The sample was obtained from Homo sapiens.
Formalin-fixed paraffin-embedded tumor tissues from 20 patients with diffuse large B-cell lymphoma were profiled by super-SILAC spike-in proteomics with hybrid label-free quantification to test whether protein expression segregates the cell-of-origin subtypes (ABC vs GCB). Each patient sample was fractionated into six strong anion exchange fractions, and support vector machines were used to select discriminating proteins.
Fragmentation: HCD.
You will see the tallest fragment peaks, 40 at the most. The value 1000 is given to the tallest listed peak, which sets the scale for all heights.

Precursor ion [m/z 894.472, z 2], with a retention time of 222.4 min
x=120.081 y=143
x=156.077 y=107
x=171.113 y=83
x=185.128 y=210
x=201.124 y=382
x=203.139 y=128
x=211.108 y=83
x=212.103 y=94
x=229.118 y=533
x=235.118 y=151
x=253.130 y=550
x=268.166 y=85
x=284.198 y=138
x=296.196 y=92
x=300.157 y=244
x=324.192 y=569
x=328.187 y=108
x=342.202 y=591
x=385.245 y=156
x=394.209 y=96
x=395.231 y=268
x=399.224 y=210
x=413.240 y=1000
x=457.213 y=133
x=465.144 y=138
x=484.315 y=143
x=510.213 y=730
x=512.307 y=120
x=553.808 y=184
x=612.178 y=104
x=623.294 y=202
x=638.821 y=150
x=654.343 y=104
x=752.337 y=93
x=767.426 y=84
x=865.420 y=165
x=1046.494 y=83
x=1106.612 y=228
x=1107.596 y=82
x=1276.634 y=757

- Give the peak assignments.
  156.08 y1 +H | 253.13 y2 +P | 510.21 y4 +PC(+57.02) | 623.29 y5 +L | 752.34 y6 +E | 865.42 y7 +L | 1276.63 y11 | 638.82 y11++ | 229.12 b2 +EV | 342.20 b3 +L | 413.24 b4 +A | 512.31 b5 +V | 235.12 y2-H2O | 211.11 b2-H2O | 324.19 b3-H2O | 395.23 b4-H2O | 201.12 a2 | 385.25 a4 | 484.32 a5 | 171.11 AV internal | 185.13 LA internal | 212.10 PN internal | 268.17 AVP internal | 284.20 VLA internal | 654.34 PNSILE internal

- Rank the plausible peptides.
  EVLAVPNSILELPC(+57.02)PH
Conf.: almost certain, 99%